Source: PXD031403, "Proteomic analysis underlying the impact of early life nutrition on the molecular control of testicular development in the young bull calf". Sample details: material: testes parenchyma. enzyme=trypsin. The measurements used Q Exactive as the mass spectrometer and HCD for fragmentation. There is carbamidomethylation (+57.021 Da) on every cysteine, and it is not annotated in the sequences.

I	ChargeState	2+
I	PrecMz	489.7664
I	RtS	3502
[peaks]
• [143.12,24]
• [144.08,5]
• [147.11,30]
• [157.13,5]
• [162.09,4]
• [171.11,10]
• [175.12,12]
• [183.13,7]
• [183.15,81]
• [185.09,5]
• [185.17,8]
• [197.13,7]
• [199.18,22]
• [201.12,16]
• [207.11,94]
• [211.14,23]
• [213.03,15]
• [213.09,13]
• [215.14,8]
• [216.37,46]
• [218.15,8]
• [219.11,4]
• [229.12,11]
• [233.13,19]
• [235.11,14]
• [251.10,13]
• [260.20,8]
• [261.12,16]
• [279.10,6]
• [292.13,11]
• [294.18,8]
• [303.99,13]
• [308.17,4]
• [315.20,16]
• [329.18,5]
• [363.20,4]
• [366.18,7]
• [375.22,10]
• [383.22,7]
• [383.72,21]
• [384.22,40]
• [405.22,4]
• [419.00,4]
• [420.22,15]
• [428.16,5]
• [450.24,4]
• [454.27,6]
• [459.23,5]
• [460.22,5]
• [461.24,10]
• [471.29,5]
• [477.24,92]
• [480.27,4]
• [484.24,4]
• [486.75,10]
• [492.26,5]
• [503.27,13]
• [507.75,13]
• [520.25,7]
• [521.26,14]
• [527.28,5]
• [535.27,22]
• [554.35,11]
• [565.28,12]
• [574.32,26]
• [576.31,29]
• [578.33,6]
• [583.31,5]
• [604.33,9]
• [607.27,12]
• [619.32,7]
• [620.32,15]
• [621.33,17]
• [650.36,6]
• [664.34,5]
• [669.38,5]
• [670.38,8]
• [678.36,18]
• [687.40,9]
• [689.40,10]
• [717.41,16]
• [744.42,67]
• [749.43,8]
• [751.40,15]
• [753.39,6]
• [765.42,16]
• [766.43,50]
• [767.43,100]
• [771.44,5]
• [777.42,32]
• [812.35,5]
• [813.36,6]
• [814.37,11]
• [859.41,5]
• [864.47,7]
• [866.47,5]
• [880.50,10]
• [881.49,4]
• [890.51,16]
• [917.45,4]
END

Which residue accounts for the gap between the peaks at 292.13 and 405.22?
The gap equals 113.09 and corresponds to leucine or isoleucine (L/I), which has a residue mass of 113.08.

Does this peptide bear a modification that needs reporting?
No modification to report.

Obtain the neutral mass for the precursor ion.
That works out to 977.518 Da: (m/z − 1.00728) × 2.

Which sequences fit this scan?
SFGILNEAK
Assignment confidence: firm, 99%

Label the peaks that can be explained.
a2 = 207.11, y7 = 744.42, y1 = 147.11, y5 = 574.32, y2-NH3 = 201.12, b2 = 235.11, b3 = 292.13, y4 = 461.24, y6 = 687.40, y6-NH3 = 670.38, y2 = 218.15, y3-H2O = 329.18, b4 = 405.22